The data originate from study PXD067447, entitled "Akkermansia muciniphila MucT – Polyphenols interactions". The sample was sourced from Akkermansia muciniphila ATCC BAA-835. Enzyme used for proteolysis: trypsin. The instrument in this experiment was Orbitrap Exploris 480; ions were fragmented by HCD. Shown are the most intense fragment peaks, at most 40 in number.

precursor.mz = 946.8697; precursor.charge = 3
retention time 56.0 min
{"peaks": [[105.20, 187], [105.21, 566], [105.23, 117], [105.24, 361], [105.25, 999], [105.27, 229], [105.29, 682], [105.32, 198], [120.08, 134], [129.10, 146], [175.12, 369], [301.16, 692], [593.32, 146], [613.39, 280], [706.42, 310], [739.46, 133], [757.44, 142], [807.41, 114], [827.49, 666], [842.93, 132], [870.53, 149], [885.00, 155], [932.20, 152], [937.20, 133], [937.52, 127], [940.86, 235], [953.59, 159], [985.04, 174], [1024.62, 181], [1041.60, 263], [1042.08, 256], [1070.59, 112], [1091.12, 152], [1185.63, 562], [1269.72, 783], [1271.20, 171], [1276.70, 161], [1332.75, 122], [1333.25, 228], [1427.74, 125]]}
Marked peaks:
1269.72  y23++
301.16  b3+
827.49  y15++
1185.63  b11+
175.12  y1+
706.42  y13++
613.39  y11++
940.86  precursor-H2O+++
1333.25  b25++ 13C
1024.62  y9-NH3+
985.04  y18++
953.59  y8-NH3+
885.00  y16++
1091.12  y20++
593.32  b11++
757.44  b7+
120.08  imm. F
739.46  y6-NH3+
842.93  b16++
1427.74  b13+
1332.75  b25++
807.41  b15++
1070.59  b10+
Candidate peptides: {"SGRPFLVIAEDIEGEALATLVVNRLR": 0.90}
PTMs: none
Explained intensity: 55%
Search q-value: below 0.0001
Observed mass: 2837.587 Da
Order not shown by the fragments: S1-R3, P4-L6, A9-E10, I12-E13, G14-E15, L17-L25